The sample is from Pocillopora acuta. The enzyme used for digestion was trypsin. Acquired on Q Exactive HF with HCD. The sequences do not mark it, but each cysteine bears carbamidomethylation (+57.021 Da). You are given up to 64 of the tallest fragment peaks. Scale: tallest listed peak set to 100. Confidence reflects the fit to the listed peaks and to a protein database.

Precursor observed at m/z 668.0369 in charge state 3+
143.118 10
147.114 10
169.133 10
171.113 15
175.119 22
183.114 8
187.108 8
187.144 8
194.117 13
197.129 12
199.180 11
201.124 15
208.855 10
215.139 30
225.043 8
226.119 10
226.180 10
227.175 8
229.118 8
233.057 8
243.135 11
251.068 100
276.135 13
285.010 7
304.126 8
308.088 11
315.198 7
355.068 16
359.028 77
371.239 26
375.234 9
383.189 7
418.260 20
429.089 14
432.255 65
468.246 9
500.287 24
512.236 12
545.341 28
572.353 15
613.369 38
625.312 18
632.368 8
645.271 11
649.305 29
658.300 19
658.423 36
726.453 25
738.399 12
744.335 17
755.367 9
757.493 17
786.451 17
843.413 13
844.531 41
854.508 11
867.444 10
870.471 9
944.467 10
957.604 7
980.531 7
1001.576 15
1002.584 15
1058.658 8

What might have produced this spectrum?
VAEESEVVTTLSVILGISR
How sure: almost certain, 99%

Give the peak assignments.
175.12 is y(1) +R, 375.23 is y(3) +IS, 432.26 is y(4) +G, 545.34 is y(5) +L, 658.42 is y(6) +I, 757.49 is y(7) +V, 844.53 is y(8) +S, 957.60 is y(9) +L, 1058.66 is y(10) +T, 171.11 is b(2) +VA, 645.27 is b(6), 744.34 is b(7) +V, 843.41 is b(8) +V, 944.47 is b(9) +T, 143.12 is a(2)

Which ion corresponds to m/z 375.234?
The ion observed at m/z 375.234 is y(3). It represents the last 3 residues (ISR), charge 1+.

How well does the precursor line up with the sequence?
The error is -5.2 ppm, given a calculated m/z of 668.0404.

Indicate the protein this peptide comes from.
Uncharacterized protein (pdam_00018239, A0A3M6URN4, Pocillopora damicornis), residues 15 to 33.

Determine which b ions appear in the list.
b2, b6, b7, b8 and b9.